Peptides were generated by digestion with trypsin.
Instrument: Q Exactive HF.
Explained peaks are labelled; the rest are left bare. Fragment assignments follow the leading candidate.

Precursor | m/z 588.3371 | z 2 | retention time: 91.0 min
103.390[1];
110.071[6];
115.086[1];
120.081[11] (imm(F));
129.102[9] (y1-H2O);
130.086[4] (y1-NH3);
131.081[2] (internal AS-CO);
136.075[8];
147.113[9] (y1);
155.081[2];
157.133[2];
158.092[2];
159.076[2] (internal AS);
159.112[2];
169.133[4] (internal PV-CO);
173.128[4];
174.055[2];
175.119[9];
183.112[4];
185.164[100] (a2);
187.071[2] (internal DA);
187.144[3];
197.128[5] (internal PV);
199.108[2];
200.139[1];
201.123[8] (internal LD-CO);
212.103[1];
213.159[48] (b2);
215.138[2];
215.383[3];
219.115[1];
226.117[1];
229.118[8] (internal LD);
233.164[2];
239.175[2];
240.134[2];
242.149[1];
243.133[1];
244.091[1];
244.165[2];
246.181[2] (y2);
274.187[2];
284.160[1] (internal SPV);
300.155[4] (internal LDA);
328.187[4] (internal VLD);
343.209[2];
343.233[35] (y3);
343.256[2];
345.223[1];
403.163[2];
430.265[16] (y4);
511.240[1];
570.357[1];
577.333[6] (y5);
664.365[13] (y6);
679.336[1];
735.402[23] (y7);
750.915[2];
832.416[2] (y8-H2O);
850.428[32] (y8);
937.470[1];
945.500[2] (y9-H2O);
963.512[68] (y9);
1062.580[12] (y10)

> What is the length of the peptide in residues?
Its length is 11 residues.

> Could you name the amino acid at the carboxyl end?
K, that is, lysine.

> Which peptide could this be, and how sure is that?
IVLDASFSPVK
Est. probability: 99%
Other candidates: n/a

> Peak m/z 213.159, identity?
m/z 213.159 is b2: the first 2 residues (IV), charge 1+.